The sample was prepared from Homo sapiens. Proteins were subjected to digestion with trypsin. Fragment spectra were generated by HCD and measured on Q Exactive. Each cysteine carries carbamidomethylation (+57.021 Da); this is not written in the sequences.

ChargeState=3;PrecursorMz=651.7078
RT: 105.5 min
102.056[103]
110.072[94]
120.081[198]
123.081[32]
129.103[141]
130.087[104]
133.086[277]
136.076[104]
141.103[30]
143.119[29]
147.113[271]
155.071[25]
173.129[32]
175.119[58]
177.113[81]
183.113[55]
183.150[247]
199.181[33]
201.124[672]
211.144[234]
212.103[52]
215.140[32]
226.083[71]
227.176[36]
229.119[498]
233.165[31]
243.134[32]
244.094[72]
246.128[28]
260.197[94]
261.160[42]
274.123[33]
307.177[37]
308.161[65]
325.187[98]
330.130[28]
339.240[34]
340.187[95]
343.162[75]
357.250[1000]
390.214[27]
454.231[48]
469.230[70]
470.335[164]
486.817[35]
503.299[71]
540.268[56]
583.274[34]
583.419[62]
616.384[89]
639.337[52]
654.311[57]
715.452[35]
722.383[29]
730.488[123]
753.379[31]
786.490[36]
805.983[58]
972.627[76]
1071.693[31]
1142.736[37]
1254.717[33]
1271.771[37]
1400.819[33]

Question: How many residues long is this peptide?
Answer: Residue count: 16.

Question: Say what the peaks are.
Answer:
147.113 → y1
260.197 → y2
357.250 → y3
470.335 → y4
583.419 → y5
730.488 → y6
972.627 → y7
486.817 → y7(2+)
1071.693 → y8
1142.736 → y9
1271.771 → y10
1400.819 → y11
805.983 → y13(2+)
229.119 → b2
343.162 → b3
129.103 → y1-H2O
130.087 → y1-NH3
339.240 → y3-H2O
201.124 → a2
183.150 → int(PL-CO)
199.181 → int(LI-CO)
211.144 → int(PL)
212.103 → int(NP)
215.140 → int(LE-CO)
226.083 → int(EN-H2O)
227.176 → int(LI)
233.165 → int(FL-CO)
243.134 → int(LE)
244.094 → int(EN)
261.160 → int(FL)
325.187 → int(NPL)
330.130 → int(EEA)
340.187 → int(PLE)
390.214 → int(K(+114.04)F)
454.231 → int(ENPL)
469.230 → int(PLEE)
503.299 → int(K(+114.04)FL)
540.268 → int(PLEEA)
616.384 → int(K(+114.04)FLI)
639.337 → int(PLEEAV)
102.056 → imm(E)
120.081 → imm(F)

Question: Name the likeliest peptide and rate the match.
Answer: VENPLEEAVK(+114.04)FLIPLK
Match confidence: near certain, 99%
Not ruled out: none

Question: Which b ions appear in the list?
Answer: b2 and b3.

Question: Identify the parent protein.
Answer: N-alpha-acetyltransferase 16, NatA auxiliary subunit (NAA16, Q6N069), residues 650 to 665.

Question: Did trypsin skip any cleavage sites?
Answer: Missed cleavages: none.

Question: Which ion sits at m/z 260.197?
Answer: m/z 260.197 is due to y2, that is, the last 2 residues (LK), charge 1+.